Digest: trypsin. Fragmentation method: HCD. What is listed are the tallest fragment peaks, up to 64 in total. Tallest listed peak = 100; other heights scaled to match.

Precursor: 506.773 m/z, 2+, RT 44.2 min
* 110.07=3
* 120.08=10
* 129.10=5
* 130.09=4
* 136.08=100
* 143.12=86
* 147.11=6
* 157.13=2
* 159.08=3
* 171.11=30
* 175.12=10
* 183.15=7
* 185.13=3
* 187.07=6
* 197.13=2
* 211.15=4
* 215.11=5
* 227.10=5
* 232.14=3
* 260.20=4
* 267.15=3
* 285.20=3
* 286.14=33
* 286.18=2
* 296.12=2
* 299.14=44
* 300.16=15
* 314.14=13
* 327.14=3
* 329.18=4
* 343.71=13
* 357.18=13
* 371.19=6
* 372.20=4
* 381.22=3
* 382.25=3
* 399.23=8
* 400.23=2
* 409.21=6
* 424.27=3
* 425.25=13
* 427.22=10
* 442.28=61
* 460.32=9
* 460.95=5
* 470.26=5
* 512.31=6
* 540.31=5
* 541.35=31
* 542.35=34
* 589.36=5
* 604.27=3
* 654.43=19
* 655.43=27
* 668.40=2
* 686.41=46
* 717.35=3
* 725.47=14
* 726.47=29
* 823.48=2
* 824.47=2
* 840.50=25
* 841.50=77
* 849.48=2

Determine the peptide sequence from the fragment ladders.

The 2+ precursor ion, m/z 506.773, has neutral mass 1011.531 Da.

y series, C-terminal end first, starting from the mass of water plus a proton (19.018):
y1 147.11: +128.09 = K
y2 260.20: +113.09 = L/I
y4 460.32: +200.12 = maybe L/I + S, or T + V; order not shown
y5 589.36: +129.04 = E
y6 686.41: +97.05 = P
y7 849.48: +163.07 = Y
Delta (MH+ - last y): 163.06 = Y

The steps fix YYPE<200.12>LK, where a mass stands for residues that they leave open. L = Leu or Ile.

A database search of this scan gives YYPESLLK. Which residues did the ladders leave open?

SL weighs 200.116, for the gap of 200.12.
Its calculated mass is 1011.528 Da, and the precursor gives 1011.531.

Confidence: near certain, 99%
Peak identities: y_1-H2O 129.10, y_1-NH3 130.09, Y immonium 136.08, y_1 147.11, y_2 260.20, y_5-H2O^2 286.18, internal-PES-H2O 296.12, a_2 299.14, internal-PES 314.14, b_2 327.14, y_6^2 343.71, internal-PESL 427.22, y_4 460.32, internal-PESLL 540.31, y_5 589.36, y_6-H2O 668.40, y_6 686.41, y_7 849.48